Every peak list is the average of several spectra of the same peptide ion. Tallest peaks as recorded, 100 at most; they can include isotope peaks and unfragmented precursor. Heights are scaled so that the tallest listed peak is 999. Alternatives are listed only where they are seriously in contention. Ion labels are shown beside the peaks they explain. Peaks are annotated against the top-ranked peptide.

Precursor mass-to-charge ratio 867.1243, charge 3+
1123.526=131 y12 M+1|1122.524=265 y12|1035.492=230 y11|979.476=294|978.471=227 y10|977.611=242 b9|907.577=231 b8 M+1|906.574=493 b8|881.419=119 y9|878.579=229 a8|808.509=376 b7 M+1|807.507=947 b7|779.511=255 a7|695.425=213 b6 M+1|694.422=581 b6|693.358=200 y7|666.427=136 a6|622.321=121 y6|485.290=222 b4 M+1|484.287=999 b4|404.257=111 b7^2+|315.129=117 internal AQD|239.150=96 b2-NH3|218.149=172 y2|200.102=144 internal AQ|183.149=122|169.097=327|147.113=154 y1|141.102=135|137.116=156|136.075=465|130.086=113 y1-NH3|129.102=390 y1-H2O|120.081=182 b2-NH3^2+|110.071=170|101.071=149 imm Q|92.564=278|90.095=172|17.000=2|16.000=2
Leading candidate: VRIDPIIVAQDGSLSGPGMACTTVAK
Confidence in the match: secure, 99%
Alternatives: none close
Elemental formula: C111H191N31O36S2
Theoretical neutral mass: 2598.3509 Da
Intensity explained: 79%
From protein: Endolytic peptidoglycan transglycosylase RlpA (rlpA, P10100)
Species: Escherichia coli
Order not fixed by the main ion series: V1-D4, P5-I6, Q10-L14, G18-M19, C21-V24

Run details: Material from Escherichia coli was analysed. Acquired with HCD fragmentation.